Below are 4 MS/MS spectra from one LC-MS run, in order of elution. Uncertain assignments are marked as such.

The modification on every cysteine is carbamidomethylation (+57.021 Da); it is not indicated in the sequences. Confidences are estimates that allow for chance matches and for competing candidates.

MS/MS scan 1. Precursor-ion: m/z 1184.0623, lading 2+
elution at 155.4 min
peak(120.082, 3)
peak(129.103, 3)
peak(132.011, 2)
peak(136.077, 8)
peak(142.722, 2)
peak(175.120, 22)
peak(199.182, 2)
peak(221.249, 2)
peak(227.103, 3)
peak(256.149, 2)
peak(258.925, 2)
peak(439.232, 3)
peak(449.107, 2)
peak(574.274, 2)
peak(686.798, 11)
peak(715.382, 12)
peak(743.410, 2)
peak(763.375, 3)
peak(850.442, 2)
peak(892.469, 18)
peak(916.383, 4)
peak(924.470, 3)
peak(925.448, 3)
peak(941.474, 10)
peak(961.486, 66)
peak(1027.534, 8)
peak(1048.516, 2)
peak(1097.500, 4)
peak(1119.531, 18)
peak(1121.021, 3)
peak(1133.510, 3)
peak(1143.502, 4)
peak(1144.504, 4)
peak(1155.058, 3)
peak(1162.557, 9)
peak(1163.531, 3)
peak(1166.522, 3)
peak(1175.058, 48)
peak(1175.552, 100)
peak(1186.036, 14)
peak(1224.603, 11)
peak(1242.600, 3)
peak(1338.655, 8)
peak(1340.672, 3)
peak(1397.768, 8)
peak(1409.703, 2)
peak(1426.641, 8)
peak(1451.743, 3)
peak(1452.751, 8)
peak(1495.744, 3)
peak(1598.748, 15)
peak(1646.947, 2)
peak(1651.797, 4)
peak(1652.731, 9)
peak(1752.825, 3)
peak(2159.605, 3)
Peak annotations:
* 136.077 = Y immonium
* 175.120 = y1
* 227.103 = int PE
* 439.232 = y3
* 715.382 = y5
* 916.383 = b10
* 924.470 = y15-NH3 2+
* 941.474 = y7
* 961.486 = y16 2+
* 1119.531 = y20 2+
* 1143.502 = b12
* 1144.504 = b12 isotope
* 1175.058 = p-H2O 2+
* 1175.552 = p-NH3 2+
* 1224.603 = y9
* 1338.655 = y10
* 1426.641 = b14
* 1451.743 = y11
* 1651.797 = y13
* 1652.731 = b16
Peptide: EGSGDGGRAELNPWPEYIYTR (firm, 99%)
Precursor mass error: +7.3 ppm | Matched intensity: 68%

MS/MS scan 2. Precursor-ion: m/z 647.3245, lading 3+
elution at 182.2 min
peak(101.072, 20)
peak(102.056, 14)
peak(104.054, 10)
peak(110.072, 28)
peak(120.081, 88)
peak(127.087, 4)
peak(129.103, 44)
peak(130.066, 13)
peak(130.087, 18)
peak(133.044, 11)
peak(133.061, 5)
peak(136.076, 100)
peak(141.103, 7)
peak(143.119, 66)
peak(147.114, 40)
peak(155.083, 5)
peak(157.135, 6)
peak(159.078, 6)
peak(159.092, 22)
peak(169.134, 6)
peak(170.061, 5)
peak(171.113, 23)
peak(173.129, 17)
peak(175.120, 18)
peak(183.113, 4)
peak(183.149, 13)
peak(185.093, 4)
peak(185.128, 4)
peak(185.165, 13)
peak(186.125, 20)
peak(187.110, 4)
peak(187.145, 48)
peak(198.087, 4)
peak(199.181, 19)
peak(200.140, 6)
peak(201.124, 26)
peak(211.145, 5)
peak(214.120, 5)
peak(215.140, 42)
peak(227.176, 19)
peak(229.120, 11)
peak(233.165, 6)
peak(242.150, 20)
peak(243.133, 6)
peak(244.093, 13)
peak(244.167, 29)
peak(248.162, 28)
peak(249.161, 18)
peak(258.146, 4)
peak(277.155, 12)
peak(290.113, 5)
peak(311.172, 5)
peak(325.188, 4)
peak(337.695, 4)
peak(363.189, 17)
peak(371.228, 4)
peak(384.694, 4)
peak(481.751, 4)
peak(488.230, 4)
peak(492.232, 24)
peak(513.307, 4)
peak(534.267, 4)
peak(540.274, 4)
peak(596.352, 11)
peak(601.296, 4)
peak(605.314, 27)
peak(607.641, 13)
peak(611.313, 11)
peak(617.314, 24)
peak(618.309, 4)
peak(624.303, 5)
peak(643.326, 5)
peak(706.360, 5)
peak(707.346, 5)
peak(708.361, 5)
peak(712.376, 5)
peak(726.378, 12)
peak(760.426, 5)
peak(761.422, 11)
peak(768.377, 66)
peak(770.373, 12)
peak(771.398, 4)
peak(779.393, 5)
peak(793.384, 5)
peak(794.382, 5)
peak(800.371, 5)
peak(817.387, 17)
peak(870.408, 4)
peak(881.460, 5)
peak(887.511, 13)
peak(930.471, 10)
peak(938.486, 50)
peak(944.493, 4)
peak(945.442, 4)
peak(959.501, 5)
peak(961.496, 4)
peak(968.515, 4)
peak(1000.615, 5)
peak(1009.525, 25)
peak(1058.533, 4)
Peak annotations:
* 101.072 = Q immonium
* 102.056 = E immonium
* 129.103 = y1-H2O
* 130.087 = y1-NH3
* 133.044 = C(cam) immonium
* 136.076 = Y immonium
* 147.114 = y1
* 187.145 = a2
* 215.140 = b2
* 242.150 = int LAG
* 248.162 = y2
* 363.189 = y3
* 384.694 = y6 2+
* 492.232 = y4
* 513.307 = b5
* 605.314 = y5
* 768.377 = y6
* 800.371 = b8-NH3
* 817.387 = b8
* 881.460 = y7
* 930.471 = b9
* 938.486 = y8
* 1009.525 = y9
* 1058.533 = b11
Peptide: TLLQGSGCLAGIYLEDTK selected as M+1 (good, 90%)
Matched intensity: 44%

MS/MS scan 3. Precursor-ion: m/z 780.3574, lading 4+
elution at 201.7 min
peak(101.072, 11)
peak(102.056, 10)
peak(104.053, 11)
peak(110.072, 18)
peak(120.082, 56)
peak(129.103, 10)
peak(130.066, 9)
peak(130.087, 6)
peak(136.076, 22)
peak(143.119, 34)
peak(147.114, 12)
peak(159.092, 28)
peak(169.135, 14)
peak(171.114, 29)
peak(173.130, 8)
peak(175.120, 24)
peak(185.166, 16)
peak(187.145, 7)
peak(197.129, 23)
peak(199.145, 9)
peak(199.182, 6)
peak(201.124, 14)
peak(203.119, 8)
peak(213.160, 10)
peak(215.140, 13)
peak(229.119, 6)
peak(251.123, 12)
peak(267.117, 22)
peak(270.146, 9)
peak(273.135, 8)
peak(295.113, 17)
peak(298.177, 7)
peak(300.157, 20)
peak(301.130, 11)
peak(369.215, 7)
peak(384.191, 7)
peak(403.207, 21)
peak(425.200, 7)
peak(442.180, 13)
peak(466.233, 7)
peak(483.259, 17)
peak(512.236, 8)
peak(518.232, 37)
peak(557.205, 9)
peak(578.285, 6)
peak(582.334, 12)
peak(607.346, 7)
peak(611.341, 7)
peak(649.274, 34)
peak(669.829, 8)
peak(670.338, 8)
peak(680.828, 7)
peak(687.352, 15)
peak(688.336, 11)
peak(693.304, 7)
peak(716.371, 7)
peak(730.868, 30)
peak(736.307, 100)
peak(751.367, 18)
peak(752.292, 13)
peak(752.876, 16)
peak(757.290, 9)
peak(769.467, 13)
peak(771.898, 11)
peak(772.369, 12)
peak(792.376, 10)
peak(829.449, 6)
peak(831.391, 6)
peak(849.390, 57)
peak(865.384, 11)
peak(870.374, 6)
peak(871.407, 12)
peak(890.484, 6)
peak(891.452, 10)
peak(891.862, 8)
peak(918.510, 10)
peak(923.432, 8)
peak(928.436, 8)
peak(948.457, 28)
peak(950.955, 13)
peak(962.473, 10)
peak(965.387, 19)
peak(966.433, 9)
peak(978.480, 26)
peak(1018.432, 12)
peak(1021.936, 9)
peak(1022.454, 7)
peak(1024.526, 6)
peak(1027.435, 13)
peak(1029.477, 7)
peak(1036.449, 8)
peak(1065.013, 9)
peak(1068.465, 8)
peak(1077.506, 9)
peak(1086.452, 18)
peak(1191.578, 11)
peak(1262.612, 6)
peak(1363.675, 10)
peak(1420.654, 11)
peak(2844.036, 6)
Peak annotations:
* 101.072 = Q immonium
* 102.056 = E immonium
* 104.053 = M immonium
* 110.072 = H immonium
* 120.082 = F immonium
* 175.120 = y1
* 267.117 = a2
* 295.113 = b2
* 403.207 = y3
* 425.200 = y7 2+
* 442.180 = b3
* 518.232 = y4
* 557.205 = b4
* 649.274 = y5
* 736.307 = y6
* 757.290 = b6
* 831.391 = y7-H2O
* 849.390 = y7
* 870.374 = b7
* 948.457 = y8
* 1027.435 = b18-H2O 2+
* 1036.449 = b18 2+
* 1420.654 = y13-NH3
Peptide: M[+15.9949]FFDAELSQMQTHVSDTSVVLSMDNNR (firm, 99%)
Precursor mass error: +5.2 ppm | Matched intensity: 37%

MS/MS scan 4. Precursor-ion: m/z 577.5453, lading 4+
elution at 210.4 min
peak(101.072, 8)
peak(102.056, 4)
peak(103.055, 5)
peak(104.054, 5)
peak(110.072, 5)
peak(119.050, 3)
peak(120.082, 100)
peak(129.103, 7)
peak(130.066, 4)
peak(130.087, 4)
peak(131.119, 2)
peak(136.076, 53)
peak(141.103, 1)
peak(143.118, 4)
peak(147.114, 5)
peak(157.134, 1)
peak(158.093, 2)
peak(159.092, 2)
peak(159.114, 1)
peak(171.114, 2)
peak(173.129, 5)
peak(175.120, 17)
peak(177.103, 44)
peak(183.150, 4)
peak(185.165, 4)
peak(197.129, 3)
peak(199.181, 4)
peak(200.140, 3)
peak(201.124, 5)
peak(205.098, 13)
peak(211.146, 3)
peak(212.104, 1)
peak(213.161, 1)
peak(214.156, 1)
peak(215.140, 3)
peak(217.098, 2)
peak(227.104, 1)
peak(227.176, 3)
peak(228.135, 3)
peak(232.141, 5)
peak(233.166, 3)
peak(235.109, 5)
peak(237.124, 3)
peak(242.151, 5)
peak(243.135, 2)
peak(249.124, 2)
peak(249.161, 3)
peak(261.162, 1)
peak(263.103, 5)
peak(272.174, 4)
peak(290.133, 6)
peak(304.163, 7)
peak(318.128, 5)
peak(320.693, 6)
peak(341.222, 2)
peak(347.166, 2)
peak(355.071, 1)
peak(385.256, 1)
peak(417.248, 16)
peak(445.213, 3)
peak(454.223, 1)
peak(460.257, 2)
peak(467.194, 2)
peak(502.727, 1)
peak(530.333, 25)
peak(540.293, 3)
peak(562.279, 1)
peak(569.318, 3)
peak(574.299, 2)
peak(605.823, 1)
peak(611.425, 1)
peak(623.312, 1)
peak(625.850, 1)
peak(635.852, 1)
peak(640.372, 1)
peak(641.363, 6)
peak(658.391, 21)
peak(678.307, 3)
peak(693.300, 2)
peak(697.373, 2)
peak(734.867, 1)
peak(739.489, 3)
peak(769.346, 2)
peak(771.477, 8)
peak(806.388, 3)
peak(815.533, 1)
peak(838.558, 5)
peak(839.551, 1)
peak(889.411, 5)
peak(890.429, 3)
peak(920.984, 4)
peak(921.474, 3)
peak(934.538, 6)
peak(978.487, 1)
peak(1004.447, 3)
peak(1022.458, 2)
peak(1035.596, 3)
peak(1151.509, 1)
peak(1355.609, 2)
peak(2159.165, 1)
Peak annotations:
* 101.072 = Q immonium
* 102.056 = E immonium
* 110.072 = H immonium
* 120.082 = F immonium
* 136.076 = Y immonium
* 158.093 = y1-NH3
* 175.120 = y1
* 177.103 = a2
* 197.129 = int LT-H2O
* 199.181 = int LL-CO
* 200.140 = int NL-CO
* 205.098 = b2
* 212.104 = int PN
* 214.156 = int LQ-CO
* 215.140 = int LT
* 227.176 = int LL
* 228.135 = int NL
* 235.109 = int FD-CO
* 242.151 = int LQ
* 243.135 = int LE
* 263.103 = int FD
* 304.163 = y2
* 320.693 = y5-H2O 2+
* 417.248 = y3
* 467.194 = b4
* 530.333 = y4
* 641.363 = y5-NH3
* 658.391 = y5
* 678.307 = b12-H2O 2+
* 693.300 = int PNTHEN
* 771.477 = y6
* 889.411 = b15 2+
* 920.984 = y15 2+
* 934.538 = y7
* 1035.596 = y8
* 1355.609 = b12-H2O
Peptide: GFFDPNTHENLTYLQLLER (fair, 70%); or GFFDPNTHENLTYLQLLQ[+0.9840]R (speculative, 20%)

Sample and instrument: Organism of origin: Homo sapiens. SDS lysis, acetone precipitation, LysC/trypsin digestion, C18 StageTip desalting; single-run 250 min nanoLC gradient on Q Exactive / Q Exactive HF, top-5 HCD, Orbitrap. Conditions of this sample: material: cell line; clinical group: cervical cancer; strain: ME180C13. The proteins underwent trypsin digestion. Which fragmentation method? HCD.